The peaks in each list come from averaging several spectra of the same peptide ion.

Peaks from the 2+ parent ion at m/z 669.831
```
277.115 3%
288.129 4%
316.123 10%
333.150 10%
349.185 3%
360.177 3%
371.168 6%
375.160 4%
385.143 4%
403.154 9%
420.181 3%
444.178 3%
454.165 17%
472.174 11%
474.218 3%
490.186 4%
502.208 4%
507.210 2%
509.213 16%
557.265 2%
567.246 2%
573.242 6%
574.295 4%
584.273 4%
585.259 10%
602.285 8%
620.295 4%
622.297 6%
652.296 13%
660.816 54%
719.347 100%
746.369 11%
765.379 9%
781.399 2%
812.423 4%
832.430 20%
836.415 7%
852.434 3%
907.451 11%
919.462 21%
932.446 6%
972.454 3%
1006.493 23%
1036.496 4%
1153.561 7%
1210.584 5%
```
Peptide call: QGFSSLPIC(+57.02)MAK - 0.99
Formula: C58H95N15O17S2
Matched intensity: 71%
Residues the ladder does not order: M10-K12
Peak assignments:
316.12 b3-NH3
333.15 b3
349.19 y3
360.18 y6^2
371.17 internal-PIC(+57.02)
403.15 b4-NH3
420.18 b4
490.19 b5-NH3
502.21 internal-PIC(+57.02)M
507.21 b5
509.21 y4
573.24 internal-PIC(+57.02)MA
602.29 b6-H2O
620.30 b6
622.30 y5
660.82 p-H2O^2
719.35 y6
812.42 b8-H2O
832.43 y7
919.46 y8
972.45 b9-H2O
1006.49 y9
1153.56 y10
1210.58 y11

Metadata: Biological source: Zea mays. For these spectra the fragmentation method was CID.